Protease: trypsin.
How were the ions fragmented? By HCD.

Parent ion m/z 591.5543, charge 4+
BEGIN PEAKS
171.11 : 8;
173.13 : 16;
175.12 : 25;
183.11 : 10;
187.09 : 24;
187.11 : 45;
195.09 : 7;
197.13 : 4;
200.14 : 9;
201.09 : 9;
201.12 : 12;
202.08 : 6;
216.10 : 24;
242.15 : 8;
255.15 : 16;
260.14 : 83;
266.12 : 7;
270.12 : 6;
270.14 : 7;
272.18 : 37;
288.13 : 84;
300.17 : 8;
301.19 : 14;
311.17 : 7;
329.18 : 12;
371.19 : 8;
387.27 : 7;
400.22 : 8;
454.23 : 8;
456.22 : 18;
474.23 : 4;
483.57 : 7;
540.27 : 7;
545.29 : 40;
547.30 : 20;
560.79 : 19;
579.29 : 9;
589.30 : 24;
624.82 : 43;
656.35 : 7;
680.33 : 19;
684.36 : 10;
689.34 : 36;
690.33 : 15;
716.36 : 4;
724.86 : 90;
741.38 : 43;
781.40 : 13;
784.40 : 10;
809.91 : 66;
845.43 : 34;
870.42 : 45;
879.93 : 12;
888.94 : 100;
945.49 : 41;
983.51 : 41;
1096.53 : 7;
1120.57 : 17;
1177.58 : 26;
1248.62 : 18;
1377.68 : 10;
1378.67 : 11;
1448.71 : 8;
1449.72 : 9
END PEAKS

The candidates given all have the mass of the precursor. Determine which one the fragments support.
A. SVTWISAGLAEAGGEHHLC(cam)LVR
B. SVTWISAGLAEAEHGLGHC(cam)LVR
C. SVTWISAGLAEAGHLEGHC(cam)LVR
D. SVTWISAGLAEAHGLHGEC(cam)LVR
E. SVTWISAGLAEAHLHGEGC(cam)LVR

C fits best. Ion types: b and y; matched: 22 for A, 23 for B, 27 for C, 22 for D and 20 for E.

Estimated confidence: confident, 99%
Peak assignments: y_1 (175.12), y_3 (387.27), y_4 (547.30), y_5 (684.36), y_6 (741.38), y_6++ (371.19), y_7 (870.42), y_8 (983.51), y_9 (1120.57), y_9++ (560.79), y_10 (1177.58), y_10++ (589.30), y_11 (1248.62), y_11++ (624.82), y_12 (1377.68), y_12++ (689.34), y_13 (1448.71), y_13++ (724.86), y_13+++ (483.57), y_14++ (781.40), y_15++ (809.91), y_15+++ (540.27), y_16++ (845.43), y_17++ (888.94), y_18++ (945.49), b_2 (187.11), b_4 (474.23), y_12-H2O++ (680.33), y_17-H2O++ (879.93), b_3-H2O (270.14), b_4-H2O (456.22), b_8-H2O (784.40), int. GL (171.11), int. VT-CO (173.13), int. VT-H2O (183.11), int. GH (195.09), int. AE (201.09), int. VT (201.12), int. SAG (216.10), int. AGL (242.15), int. TW-CO (260.14), int. AGH (266.12), int. WI-CO (272.18), int. TW (288.13), int. WI (300.17), int. ISAG (329.18), y_13 isotope (1449.72)